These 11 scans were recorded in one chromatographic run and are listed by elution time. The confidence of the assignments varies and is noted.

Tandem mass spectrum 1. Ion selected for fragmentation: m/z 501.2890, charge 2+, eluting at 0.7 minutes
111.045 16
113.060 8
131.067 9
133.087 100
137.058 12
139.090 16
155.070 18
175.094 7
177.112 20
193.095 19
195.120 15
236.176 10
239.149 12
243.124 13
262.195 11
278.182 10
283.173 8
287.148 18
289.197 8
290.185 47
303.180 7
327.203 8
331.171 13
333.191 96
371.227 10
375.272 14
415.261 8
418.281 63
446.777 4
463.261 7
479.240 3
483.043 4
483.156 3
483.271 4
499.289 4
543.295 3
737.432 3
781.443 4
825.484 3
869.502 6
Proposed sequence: unassigned

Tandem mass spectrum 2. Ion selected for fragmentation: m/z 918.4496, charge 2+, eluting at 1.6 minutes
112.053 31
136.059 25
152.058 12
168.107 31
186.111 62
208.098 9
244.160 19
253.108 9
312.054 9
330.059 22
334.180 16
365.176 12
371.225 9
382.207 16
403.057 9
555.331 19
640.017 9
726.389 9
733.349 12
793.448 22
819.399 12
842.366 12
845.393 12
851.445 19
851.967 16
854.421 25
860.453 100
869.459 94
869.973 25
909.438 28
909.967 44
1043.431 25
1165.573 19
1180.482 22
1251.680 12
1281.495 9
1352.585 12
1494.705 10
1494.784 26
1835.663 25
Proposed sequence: KLEIATHNSGSLSSS(+79.97)PK
Posterior probability: 0.40
Also possible: KLEIATHNSGSLSS(+79.97)SPK 0.30; KLEIATHNSGSLS(+79.97)SSPK 0.15; KLEIATHNSGS(+79.97)LSSSPK 0.05
The doubt is over which residue is modified.
Peak labels (best match):
y8	842.366
y10 +NS	1043.431
y11 +H	1180.482
y13 +AT	1352.585
y14(2+) +I	733.349
b3 +KLE	371.225
b7	793.448
b12	1251.680
b16(2+)	845.393
b15-H3PO4	1494.784
precursor-H3PO4(2+)	869.459
precursor-H2O(2+)	909.438

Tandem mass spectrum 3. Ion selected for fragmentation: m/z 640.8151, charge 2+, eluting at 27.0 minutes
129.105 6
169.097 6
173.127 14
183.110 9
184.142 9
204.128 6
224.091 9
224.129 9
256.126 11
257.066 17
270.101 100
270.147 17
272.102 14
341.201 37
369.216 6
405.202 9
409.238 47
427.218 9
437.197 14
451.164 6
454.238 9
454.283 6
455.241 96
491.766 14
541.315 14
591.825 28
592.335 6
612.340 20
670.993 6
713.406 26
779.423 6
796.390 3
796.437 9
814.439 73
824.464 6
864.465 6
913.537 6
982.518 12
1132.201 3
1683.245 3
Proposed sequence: SLS(+79.97)VTTASLHGK
Posterior probability: 0.65
Also possible: S(+79.97)LSVTTASLHGK 0.35
The doubt is over which residue is modified.
Peak labels (best match):
y3 +HGK	341.201
y4 +L	454.283
y5 +S	541.315
y6 +A	612.340
y7 +T	713.406
y8 +T	814.439
y9 +V	913.537
y1-H2O	129.105
y8-H2O	796.437
y10-H3PO4	982.518
y10-H3PO4(2+)	491.766
b2-H2O	183.110
b3-H3PO4	270.147
b4-H3PO4	369.216
a2	173.127
precursor-H3PO4(2+)	591.825

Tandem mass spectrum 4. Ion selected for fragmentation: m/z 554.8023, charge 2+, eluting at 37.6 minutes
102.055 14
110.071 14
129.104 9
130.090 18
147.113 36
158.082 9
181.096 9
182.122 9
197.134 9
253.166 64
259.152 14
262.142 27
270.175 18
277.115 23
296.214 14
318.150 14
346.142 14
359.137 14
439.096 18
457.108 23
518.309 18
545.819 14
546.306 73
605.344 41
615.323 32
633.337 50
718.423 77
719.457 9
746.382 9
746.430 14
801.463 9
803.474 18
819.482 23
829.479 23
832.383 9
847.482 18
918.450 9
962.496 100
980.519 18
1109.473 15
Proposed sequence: IRFESLTDK
Posterior probability: 0.85
PTMs: none
Residues whose order the peaks leave open: I1-E4
Peak labels:
y1 +K	147.113
y2 +D	262.142
b4	546.306
b5 +S	633.337
b6 +L	746.430
b7 +T	847.482
b8 +D	962.496
y1-H2O	129.104
b2-NH3	253.166
b5-H2O	615.323
a4	518.309
a5	605.344
a6	718.423
a7	819.482
immonium E	102.055

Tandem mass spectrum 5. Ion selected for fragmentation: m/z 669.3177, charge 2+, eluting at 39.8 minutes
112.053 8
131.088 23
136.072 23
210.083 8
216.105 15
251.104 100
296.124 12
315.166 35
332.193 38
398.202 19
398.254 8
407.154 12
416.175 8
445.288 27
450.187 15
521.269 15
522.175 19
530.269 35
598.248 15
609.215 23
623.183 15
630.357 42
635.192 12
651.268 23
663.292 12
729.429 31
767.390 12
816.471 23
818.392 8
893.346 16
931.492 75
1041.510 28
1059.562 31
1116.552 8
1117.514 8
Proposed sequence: DYQDSVNALQGK
Posterior probability: 0.99
PTMs: none
Residues whose order the peaks leave open: D1-Y2, N7-A8, Q10-K12
Peak labels:
y3 +QGK	332.193
y6 +NAL	630.357
y7 +V	729.429
y8 +S	816.471
y9 +D	931.492
y10 +Q	1059.562
y10(2+)	530.269
b3 +DYQ	407.154
b4 +D	522.175
b5 +S	609.215
b8 +VNA	893.346
y3-NH3	315.166
y10-H2O(2+)	521.269
a2	251.104
internal DSVN	416.175

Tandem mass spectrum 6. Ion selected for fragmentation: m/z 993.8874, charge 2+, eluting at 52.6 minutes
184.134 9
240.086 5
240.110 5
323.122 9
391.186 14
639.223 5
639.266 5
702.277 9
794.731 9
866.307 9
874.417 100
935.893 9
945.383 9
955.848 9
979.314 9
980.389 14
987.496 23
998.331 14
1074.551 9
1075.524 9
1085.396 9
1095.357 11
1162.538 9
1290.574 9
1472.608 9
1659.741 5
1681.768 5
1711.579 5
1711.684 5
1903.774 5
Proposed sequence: STSC(+57.02)Y(+79.97)M(+15.99)SSLPSEAVDEK
Posterior probability: 0.30
Also possible: S(+79.97)TSC(+57.02)YM(+15.99)SSLPSEAVDEK 0.20; STS(+79.97)C(+57.02)YM(+15.99)SSLPSEAVDEK 0.15; STSC(+57.02)YM(+15.99)S(+79.97)SLPSEAVDEK 0.10
The doubt is over which residue is modified.
Peak labels (best match):
y3 +DEK	391.186
y8	874.417
y9 +L	987.496
y10 +S	1074.551
y14	1711.684
y12-H2O	1290.574
b9-H2O	1095.357

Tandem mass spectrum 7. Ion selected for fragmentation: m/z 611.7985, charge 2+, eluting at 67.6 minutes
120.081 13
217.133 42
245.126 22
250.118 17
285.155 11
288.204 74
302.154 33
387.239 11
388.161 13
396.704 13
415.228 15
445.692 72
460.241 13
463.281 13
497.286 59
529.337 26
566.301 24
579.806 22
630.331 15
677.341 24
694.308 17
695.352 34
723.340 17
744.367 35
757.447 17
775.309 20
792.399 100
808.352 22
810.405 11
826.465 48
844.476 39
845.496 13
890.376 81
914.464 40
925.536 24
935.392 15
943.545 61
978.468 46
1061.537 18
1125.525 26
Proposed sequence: unassigned

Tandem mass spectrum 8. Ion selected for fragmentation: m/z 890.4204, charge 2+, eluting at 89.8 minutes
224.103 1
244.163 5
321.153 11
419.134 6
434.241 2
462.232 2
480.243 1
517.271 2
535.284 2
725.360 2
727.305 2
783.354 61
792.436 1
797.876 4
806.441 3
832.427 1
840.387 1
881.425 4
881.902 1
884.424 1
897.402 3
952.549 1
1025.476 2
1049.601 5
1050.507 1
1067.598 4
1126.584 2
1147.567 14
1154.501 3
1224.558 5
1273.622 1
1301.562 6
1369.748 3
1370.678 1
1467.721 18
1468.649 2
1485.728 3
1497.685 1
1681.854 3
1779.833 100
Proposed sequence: LTPPGS(+79.97)PPILSASGT(+79.97)PK
Posterior probability: 0.65
Also possible: LTPPGS(+79.97)PPILSAS(+79.97)GTPK 0.20; LTPPGS(+79.97)PPILS(+79.97)ASGTPK 0.10
The doubt is over which residue is modified.
Peak labels (best match):
y2 +PK	244.163
y7	727.305
y8 +L	840.387
y10 +PI	1050.507
y11 +P	1147.567
y14 +PGS(+79.97)	1468.649
y15(2+) +P	783.354
y10-H3PO4	952.549
y11-H3PO4	1049.601
y13-H3PO4	1273.622
y14-H3PO4	1370.678
y15-H3PO4	1467.721
b6-H3PO4	535.284
precursor-H2O(2+)	881.425
precursor-NH3(2+)	881.902
precursor	1779.833
internal PPGS(+79.97)	419.134
Looks chimeric with: EGPPVFEQPEMTYEK [z=2] - b5 480.243, y7 897.402, y9 1154.501, y12 1497.685

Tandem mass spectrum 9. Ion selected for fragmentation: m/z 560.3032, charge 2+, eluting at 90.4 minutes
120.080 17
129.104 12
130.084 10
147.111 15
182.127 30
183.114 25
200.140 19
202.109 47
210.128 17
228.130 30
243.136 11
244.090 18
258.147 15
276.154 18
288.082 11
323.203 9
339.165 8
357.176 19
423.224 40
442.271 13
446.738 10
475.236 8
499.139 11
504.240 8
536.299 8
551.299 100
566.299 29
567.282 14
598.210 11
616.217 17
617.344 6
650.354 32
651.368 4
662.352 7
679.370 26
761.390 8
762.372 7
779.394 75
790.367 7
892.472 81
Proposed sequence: QVIENIFEK
Posterior probability: 0.99
PTMs: none
Residues whose order the peaks leave open: Q1-V2
Peak labels:
y1 +K	147.111
y2 +E	276.154
y3 +F	423.224
y4 +I	536.299
y5 +N	650.354
y6 +E	779.394
y7 +I	892.472
y7(2+)	446.738
b2 +QV	228.130
y1-NH3	130.084
y2-H2O	258.147
y6-H2O	761.390
y6-NH3	762.372
b2-H2O	210.128
b3-H2O	323.203
b5-H2O	566.299
b5-NH3	567.282
b6-H2O	679.370
a2	200.140
precursor-H2O(2+)	551.299
internal EN	244.090
internal IEN-H2O	339.165
internal IEN	357.176
internal ENIF	504.240
immonium F	120.080

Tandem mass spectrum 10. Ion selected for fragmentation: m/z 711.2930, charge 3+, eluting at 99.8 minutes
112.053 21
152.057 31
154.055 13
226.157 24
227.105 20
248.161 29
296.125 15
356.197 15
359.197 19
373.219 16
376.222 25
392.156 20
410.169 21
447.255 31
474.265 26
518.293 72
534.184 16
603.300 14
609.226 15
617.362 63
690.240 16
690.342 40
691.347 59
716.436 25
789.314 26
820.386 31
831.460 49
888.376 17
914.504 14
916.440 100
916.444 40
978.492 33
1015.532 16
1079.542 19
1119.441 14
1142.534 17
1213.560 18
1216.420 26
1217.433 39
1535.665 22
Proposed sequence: SM(+15.99)DM(+15.99)TPKS(+79.97)PEPESETPTR
Posterior probability: 0.35
Also possible: S(+79.97)M(+15.99)DM(+15.99)TPKSPEPESETPTR 0.30; SM(+15.99)DM(+15.99)T(+79.97)PKSPEPESETPTR 0.25
The doubt is over which residue is modified.
Peak labels (best match):
y3 +PTR	373.219
y4 +T	474.265
y5 +E	603.300
y6 +S	690.342
y8 +PE	916.440
y10 +PE	1142.534
b10	1216.420
y3-NH3	356.197
b5-CH4SO	534.184

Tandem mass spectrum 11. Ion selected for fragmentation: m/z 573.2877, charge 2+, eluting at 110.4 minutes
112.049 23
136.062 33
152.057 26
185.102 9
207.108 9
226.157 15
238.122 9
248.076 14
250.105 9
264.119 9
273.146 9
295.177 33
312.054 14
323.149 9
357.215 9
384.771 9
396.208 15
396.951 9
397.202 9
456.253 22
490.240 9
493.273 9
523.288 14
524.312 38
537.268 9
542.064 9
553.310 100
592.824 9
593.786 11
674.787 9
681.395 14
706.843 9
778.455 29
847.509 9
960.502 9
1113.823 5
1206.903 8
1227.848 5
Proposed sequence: S(+79.97)LSPKPPSPR
Posterior probability: 0.45
Also possible: SLS(+79.97)PKPPSPR 0.45
The doubt is over which residue is modified.
Peak labels (best match):
y4	456.253
y5 +P	553.310
y6 +K	681.395
y7 +P	778.455

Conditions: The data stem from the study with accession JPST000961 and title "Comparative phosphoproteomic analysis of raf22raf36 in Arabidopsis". Sample species: Arabidopsis thaliana. Phosphopeptide-enriched protein digests from Arabidopsis plants analysed by LC-MS/MS on a TripleTOF 5600. Protease for the digest: trypsin. Instrument | TripleTOF 5600.